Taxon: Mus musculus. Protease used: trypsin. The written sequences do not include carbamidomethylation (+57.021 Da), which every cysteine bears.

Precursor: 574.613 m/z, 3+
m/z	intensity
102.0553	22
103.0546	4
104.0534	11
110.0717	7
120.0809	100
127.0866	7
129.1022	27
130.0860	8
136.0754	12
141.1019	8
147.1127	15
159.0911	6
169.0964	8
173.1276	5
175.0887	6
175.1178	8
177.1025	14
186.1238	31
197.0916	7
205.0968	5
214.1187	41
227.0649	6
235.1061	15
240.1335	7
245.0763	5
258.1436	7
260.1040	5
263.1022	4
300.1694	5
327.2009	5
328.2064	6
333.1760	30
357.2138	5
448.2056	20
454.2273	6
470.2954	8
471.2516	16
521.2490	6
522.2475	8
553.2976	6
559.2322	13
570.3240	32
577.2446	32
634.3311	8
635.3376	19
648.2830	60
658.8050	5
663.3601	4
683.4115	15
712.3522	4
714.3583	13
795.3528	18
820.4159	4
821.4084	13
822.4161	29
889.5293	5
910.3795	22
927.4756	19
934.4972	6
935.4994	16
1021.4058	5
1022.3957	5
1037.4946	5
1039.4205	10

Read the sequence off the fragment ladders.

The precursor ion (m/z 574.613, charge 3+) has a neutral mass of 1720.817 Da.

y series | from C-terminus | start H2O + H+ (19.018):
y1 147.1127: +128.0949 = K
y(n) 333.1760: +186.0633 = a gap that fits W, or A + D, or E + G (order open)
y(n) 448.2056: +115.0296 = D
y(n) 577.2446: +129.0390 = E
y(n) 648.2830: +71.0384 = A
y(n) 795.3528: +147.0698 = F
y(n) 910.3795: +115.0267 = D
y(n) 1039.4205: +129.0410 = E
Step from the last y ion to MH+: 682.40 = a gap that this step does not resolve

b series read N-terminus first; origin at a proton (1.007):
b2 214.1187: +213.1114 = a gap that fits G + R, or N + V (order open)
b4 471.2516: +257.1329 = a gap that fits A + W, or E + K, or R + T (order open)
b5 570.3240: +99.0724 = V
b6 683.4115: +113.0875 = L/I
b8 927.4756: +244.0641 = a gap that fits D + E (order open)

That gives {213.1114}{257.1329}VLEDFAED{186.0633}K; these steps do not settle the rest. L = Leu or Ile.

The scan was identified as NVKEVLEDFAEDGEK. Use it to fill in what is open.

213.1114 Da is NV, whose residues add up to 213.111.
257.1329 Da is KE, whose residues add up to 257.138.
186.0633 Da is GE, whose residues add up to 186.064.
Its calculated mass is 1720.816 Da, and the precursor gives 1720.817.

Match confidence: confident, 99%
Fragment annotation: 120.0809 -> Imm-F; 648.2830 -> y6; 214.1187 -> b2; 577.2446 -> y5; 570.3240 -> b5; 186.1238 -> a2; 333.1760 -> y3; 129.1022 -> y1-H2O; 102.0553 -> Imm-E; 910.3795 -> y8; 448.2056 -> y4; 927.4756 -> b8; 795.3528 -> y7; 471.2516 -> b4; 235.1061 -> int(DF-CO); 147.1127 -> y1; 683.4115 -> b6; 559.2322 -> y5-H2O; 1039.4205 -> y9; 130.0860 -> y1-NH3; 470.2954 -> int(KEVL); 197.0916 -> b2-NH3; 258.1436 -> y2-H2O; 227.0649 -> int(ED-H2O); 454.2273 -> b4-NH3; 553.2976 -> b5-NH3; 1022.3957 -> y9-NH3; 357.2138 -> int(VKE); 1021.4058 -> y9-H2O; 245.0763 -> int(ED); 263.1022 -> int(DF)
Probable co-eluting peptide: VNLWLVCSR, 2+, precursor 573.81. Ions: 175.1178 -> y1; 327.2009 -> b3; 521.2490 -> y4; 634.3311 -> y5; 820.4159 -> y6